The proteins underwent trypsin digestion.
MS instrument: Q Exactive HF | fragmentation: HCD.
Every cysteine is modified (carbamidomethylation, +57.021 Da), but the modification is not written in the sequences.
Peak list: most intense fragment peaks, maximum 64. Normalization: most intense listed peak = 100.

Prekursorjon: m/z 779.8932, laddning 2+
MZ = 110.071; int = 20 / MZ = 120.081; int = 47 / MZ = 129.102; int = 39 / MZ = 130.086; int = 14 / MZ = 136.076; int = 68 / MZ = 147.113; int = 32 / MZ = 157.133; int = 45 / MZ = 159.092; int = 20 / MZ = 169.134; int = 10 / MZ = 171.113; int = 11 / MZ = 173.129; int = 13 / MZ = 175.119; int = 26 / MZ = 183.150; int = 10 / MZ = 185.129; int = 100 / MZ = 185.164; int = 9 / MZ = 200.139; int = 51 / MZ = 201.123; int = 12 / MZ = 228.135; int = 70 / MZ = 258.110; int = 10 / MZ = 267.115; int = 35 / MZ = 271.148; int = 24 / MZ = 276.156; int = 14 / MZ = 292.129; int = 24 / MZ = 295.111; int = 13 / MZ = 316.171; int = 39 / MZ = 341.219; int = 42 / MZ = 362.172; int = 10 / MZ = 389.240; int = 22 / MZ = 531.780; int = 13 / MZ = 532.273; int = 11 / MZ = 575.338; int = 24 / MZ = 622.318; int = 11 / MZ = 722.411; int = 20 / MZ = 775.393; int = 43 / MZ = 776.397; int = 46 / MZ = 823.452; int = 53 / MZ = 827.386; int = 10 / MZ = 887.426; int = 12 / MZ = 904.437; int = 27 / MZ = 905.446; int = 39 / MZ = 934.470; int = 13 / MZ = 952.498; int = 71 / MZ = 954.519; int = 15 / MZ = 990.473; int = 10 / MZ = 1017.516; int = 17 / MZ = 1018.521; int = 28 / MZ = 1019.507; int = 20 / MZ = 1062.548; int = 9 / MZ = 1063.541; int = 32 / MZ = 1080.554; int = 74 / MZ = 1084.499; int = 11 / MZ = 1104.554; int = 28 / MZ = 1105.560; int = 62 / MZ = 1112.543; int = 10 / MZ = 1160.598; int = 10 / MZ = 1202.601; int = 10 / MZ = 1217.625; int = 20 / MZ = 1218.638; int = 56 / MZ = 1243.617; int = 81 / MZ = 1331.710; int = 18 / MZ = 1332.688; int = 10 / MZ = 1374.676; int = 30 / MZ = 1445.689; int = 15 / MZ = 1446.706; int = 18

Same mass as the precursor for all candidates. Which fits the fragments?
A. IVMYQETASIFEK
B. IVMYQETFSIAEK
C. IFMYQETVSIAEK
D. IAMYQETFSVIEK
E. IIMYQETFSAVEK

D - IAMYQETFSVIEK. Tally of matched b and y ions: 3 for A, 3 for B, 3 for C, 14 for D and 3 for E.

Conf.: 99%
Identified fragments: 147.11 = y1; 276.16 = y2; 389.24 = y3; 575.34 = y5; 722.41 = y6; 823.45 = y7; 952.50 = y8; 1080.55 = y9; 1243.62 = y10; 622.32 = y10^2+; 1374.68 = y11; 1445.69 = y12; 185.13 = b2; 316.17 = b3; 129.10 = y1-H2O; 130.09 = y1-NH3; 934.47 = y8-H2O; 1062.55 = y9-H2O; 1063.54 = y9-NH3; 531.78 = y9-H2O^2+; 532.27 = y9-NH3^2+; 157.13 = a2; 258.11 = internal QE; 267.12 = internal MY-CO; 292.13 = internal YQ; 295.11 = internal MY; 120.08 = imm. F; 136.08 = imm. Y